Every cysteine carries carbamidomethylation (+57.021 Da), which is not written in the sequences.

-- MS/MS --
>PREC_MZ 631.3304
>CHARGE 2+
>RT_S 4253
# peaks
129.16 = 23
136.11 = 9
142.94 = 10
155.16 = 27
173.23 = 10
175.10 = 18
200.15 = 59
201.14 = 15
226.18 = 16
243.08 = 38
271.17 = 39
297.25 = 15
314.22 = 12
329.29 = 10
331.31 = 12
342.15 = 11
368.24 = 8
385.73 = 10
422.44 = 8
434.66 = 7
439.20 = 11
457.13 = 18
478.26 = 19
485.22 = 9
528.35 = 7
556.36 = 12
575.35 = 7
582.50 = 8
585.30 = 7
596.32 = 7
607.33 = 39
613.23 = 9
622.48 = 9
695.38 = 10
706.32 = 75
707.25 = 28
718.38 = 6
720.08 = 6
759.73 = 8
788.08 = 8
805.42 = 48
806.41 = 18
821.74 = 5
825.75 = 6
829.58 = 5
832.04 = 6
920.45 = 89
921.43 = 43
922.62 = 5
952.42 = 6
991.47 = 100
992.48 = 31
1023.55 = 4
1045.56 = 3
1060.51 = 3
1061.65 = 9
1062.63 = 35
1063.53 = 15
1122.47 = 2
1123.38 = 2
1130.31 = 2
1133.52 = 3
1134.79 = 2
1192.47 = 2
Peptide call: AGAAADVVEFGVR
Assignment confidence: very high, 99%
Other candidates: none close
Mods: none
Formula: C55H88N16O18
Calculated monoisotopic mass: 1260.6463 Da
Error: -0.0 ppm
Explained intensity: 74%
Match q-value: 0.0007
Observed mass: 1260.646 Da
Cleavage: one end was not made by the enzyme
Residues whose order the peaks leave open: A1-G2, G11-V12
Ion assignments:
129.16: b2
175.10: y1
200.15: b3
243.08: a4
271.17: b4
314.22: a5 or y3-NH3
331.31: y3
342.15: b5
439.20: b6-H2O
457.13: b6
478.26: y4
528.35: a7
556.36: b7
607.33: y5
622.48: precursor-H2O++
706.32: y6
707.25: y6 iso1
805.42: y7
806.41: y7 iso1
920.45: y8
921.43: y8 iso1
991.47: y9
992.48: y9 iso1
1045.56: y10-NH3
1062.63: y10
1063.53: y10 iso1
1133.52: y11

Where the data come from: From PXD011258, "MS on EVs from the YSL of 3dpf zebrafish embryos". Sample source (organism): Danio rerio. Experimental condition: material: extracellular vesicles. Peptides were generated by digestion with trypsin. The spectra come from LTQ Orbitrap, and fragmentation was by HCD. MS2 resolution: low (0.5 m/z tolerance).